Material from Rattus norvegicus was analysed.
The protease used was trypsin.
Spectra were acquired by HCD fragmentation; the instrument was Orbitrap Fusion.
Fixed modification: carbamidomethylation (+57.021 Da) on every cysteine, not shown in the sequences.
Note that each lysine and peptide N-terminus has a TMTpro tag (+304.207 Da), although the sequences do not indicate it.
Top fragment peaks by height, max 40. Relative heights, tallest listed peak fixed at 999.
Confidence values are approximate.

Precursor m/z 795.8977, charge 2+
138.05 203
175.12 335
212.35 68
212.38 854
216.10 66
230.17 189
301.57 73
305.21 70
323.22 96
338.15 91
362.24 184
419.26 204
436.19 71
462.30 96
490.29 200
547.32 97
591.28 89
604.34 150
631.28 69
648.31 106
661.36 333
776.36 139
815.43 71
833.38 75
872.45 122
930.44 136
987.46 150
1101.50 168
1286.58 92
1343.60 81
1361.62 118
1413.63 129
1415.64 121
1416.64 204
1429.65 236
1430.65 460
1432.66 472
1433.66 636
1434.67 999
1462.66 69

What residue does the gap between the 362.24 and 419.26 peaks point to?
The distance between the peaks is 57.02, which fits the residue mass of glycine (G), 57.02.

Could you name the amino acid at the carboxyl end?
R, arginine.

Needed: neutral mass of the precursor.
1589.781 Da = 2 × (m/z − 1.00728).

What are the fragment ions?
{"y1": 175.12, "y6": 591.28, "y7": 648.31, "y9": 776.36, "y10": 833.38, "y11": 930.44, "y12": 987.46, "y14": 1101.50, "b1": 362.24, "b2": 419.26, "b3": 490.29, "b4": 547.32, "b5": 604.34, "b6": 661.36, "b8": 815.43, "b9": 872.45, "y7-NH3": 631.28, "a3": 462.30, "cleaved tag": 305.21}

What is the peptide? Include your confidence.
GGAGGGPGGAGGGSSQR
Estimated probability: 99%